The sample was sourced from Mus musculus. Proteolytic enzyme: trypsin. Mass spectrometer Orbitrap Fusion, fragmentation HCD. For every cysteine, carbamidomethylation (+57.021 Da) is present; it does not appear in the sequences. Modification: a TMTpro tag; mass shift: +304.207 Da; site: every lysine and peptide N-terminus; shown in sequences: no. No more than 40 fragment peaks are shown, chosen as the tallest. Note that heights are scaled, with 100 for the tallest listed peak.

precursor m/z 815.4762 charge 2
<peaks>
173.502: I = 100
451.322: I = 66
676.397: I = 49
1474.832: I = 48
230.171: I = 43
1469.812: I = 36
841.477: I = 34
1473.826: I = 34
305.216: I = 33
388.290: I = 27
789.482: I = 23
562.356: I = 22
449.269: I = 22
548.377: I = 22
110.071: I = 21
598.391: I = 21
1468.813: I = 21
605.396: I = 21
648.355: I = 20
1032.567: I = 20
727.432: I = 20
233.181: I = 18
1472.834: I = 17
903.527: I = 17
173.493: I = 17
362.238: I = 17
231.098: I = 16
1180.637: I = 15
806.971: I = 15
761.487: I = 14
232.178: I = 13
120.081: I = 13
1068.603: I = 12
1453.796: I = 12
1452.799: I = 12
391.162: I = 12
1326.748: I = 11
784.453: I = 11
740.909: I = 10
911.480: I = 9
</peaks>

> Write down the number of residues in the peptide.
A total of 9 residues.

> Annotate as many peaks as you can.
[(451.322, "y1"), (598.391, "y2"), (727.432, "y3"), (841.477, "y4"), (1068.603, "y6"), (362.238, "b1"), (449.269, "b2"), (562.356, "b3"), (676.397, "b4"), (789.482, "b5"), (903.527, "b6"), (1032.567, "b7"), (761.487, "a5"), (806.971, "precursor-17^2+"), (391.162, "NEF internal"), (120.081, "F immonium"), (305.216, "tag ion")]

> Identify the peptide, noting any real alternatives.
GSLNINEFK [high]

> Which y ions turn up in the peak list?
y1, y2, y3, y4 and y6.

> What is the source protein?
Protein S100-A13 (S100a13, P97352), residues 31 to 39.

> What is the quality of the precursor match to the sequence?
From the calculated m/z, 815.4764, an error of -0.3 ppm follows.

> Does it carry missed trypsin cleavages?
No site was missed.